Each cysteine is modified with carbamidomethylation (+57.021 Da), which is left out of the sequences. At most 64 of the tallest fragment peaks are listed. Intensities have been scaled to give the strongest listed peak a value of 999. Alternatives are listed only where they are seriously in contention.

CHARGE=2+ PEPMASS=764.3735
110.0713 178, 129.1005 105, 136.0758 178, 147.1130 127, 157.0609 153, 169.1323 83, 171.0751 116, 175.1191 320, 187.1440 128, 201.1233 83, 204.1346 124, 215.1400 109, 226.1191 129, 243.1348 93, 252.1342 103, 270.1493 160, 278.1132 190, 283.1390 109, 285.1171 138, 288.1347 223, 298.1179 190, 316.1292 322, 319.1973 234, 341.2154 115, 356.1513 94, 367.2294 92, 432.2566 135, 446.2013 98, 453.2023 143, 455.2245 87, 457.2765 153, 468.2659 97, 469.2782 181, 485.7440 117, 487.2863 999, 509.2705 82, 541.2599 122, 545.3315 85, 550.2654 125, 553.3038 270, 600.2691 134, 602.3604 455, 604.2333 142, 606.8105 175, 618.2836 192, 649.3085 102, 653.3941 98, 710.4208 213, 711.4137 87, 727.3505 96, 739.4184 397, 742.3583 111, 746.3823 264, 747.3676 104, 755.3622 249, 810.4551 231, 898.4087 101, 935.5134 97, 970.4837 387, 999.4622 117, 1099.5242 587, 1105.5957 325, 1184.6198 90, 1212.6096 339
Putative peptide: EWIECAHGIGSIR (confidence 99%)
Modifications: only the fixed ones; Precursor mass error: +1.6 ppm; Intensity explained: 40%; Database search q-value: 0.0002; Source protein: NADH dehydrogenase [ubiquinone] iron-sulfur protein 5 (NDUFS5, Q02379); Residues: 39-51; Species: Bos taurus; Neutral mass: 1526.732 Da; Order taken from the database: E1-W2, G10-I12
Assigned peaks: 175.1191 (y1), 432.2566 (y4), 545.3315 (y5), 602.3604 (y6), 739.4184 (y7), 810.4551 (y8), 970.4837 (y9), 485.7440 (y9^2), 1099.5242 (y10), 550.2654 (y10^2), 1212.6096 (y11), 606.8105 (y11^2), 316.1292 (b2), 541.2599 (y10-18^2), 298.1179 (b2-18), 288.1347 (a2), 755.3622 (precursor-18^2), 110.0713 (imm(H))

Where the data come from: The sample under study is from Bos taurus. The study follows how the rumen epithelium of dairy calves changes in protein make-up from birth to after weaning. Male Holstein calves were sampled at day 0, 30, 60 and 90 of age, five per age. Their rumen epithelium was profiled by label-free shotgun proteomics. The sample: strain: Holstein; material: rumen epithelium. Proteins were cut into peptides with trypsin. Run on Q Exactive HF, fragmented with HCD.